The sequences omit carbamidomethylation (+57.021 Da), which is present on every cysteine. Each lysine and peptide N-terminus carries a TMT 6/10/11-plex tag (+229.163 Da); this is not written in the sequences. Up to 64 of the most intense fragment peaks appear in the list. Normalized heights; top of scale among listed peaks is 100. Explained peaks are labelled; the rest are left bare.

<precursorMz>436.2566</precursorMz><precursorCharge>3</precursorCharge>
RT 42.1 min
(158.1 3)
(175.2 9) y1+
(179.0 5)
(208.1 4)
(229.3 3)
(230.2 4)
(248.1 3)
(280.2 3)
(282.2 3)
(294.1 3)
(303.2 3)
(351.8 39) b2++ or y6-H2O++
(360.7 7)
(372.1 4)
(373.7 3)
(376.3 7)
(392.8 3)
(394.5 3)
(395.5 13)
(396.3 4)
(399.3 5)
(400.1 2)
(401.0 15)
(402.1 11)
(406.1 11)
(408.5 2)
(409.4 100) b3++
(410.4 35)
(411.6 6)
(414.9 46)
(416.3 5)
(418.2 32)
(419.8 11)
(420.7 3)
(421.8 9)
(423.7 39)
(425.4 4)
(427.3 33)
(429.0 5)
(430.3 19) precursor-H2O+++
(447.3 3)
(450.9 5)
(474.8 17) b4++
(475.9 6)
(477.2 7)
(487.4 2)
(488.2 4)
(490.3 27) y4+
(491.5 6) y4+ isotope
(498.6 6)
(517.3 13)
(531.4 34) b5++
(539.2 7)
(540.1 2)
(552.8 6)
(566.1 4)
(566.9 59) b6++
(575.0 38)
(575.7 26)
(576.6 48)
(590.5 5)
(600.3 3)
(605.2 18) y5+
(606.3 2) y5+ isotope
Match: KDDMLAR (confidence 99%)
Modified residues: only the fixed ones | Molecular formula: C50[13C]8H101N13[15N]2O16S | From protein: LIM domain only 7 (Lmo7, A0AAQ4VMW3) | Protein positions: 585-591 | Observed mass: 1305.748 Da | Order not shown by the fragments: K1-D2

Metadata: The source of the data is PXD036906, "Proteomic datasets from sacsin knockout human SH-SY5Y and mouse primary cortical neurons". The sample analysed here came from Mus musculus. The peptides result from digestion with trypsin. The data were collected using CID fragmentation. Fragment masses are of low resolution, good to about 0.5 m/z.